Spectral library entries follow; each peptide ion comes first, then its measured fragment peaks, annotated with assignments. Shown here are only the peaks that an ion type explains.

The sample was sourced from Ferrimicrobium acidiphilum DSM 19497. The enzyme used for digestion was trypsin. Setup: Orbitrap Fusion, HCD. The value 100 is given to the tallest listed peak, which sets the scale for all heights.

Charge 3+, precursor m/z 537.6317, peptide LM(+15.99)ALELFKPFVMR
175.118	4	y_1
197.129	6	b_2-CH4SO
261.127	10	b_2
314.173	7	internal ALE
325.179	18	y_5²⁺
332.165	9	b_3
389.225	8	y_6²⁺
499.940	5	y_12³⁺
500.277	5	y_12³⁺ iso1
516.301	18	parent-CH4SO³⁺
516.636	25	parent-CH4SO³⁺ iso1
519.305	11	y_8²⁺
574.817	7	y_9-H2O²⁺
583.826	13	y_9²⁺
640.369	17	y_10²⁺
640.869	21	y_10²⁺ iso1
649.352	72	y_5
675.887	100	y_11²⁺
687.369	4	b_6
717.406	24	y_12-CH4SO²⁺
749.405	48	y_12²⁺
770.443	8	b_7-CH4SO
777.452	15	y_6
924.518	11	y_7
1037.594	8	y_8
1166.632	5	y_9
Confidence: 0.99

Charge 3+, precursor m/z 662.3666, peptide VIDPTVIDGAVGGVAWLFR
159.091	5	Imm-W
185.164	15	a_2
213.159	10	b_2
322.187	11	y_2
328.186	9	b_3
435.271	14	y_3
526.287	12	b_5
607.346	5	b_6-H2O
621.352	37	y_4
625.356	18	b_6
692.388	56	y_5
738.439	7	b_7
791.457	11	y_6
848.478	32	y_7
905.500	100	y_8
910.487	15	b_9
963.514	6	b_10-H2O
981.525	34	b_10
1004.568	16	y_9
1132.628	5	y_11
1194.637	10	b_13
1247.651	9	y_12
1360.739	6	y_13
Confidence: 0.99